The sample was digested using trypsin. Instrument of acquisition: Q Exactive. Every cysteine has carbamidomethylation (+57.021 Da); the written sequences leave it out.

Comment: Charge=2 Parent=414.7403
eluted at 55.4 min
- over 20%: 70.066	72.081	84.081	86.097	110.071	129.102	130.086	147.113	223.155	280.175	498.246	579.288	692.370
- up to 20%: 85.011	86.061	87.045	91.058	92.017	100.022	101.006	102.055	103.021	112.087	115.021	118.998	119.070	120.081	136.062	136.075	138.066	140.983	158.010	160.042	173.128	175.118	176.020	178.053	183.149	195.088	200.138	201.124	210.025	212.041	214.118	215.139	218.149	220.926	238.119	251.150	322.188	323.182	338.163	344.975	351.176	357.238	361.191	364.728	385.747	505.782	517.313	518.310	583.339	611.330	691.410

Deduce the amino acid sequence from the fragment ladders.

In neutral form, the 2+ precursor at m/z 414.7403 has a mass of 827.466 Da.

y series read C-terminus first; origin at water plus a proton (19.018):
y1 147.113: +128.095 = K
y2 218.149: +71.036 = A
y ion 691.410: +473.261 = a gap of unknown composition
Subtract the last y ion from the whole peptide (MH+): 137.06 = H

b series, reading in from the N-terminus, initial value a proton (1.007):
b2 195.088: +194.081 = tentatively G + H, order unknown
b ion 351.176: +156.088 = tentatively R, or G + V, order unknown
b ion 498.246: +147.070 = F
b ion 611.330: +113.084 = L/I
Mass difference, last b ion to MH+ minus H2O: 199.13 = tentatively A + K, order unknown

Between the cleavages of b 195.088 and y 691.410, by the precursor mass: 57.02 = G

These singly charged ions give only part of the sequence: HG[gap 156.088]FLAK. I and L are not distinguished.

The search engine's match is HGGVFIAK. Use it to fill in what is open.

GV weighs 156.090, for the gap of 156.088.
The whole peptide comes to 827.465 Da, against 827.466 measured.

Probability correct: 0.99
Assignments: 72.081 [V immonium] | 84.081 [K-NH3 immonium] | 86.097 [L/I immonium] | 110.071 [H immonium] | 120.081 [F immonium] | 129.102 [y1-H2O] | 130.086 [y1-NH3] | 147.113 [y1] | 195.088 [b2] | 200.138 [y2-H2O] | 201.124 [y2-NH3] | 214.118 [int GGV] | 218.149 [y2] | 323.182 [a4] | 351.176 [b4] | 498.246 [b5] | 583.339 [a6] | 611.330 [b6] | 691.410 [y7]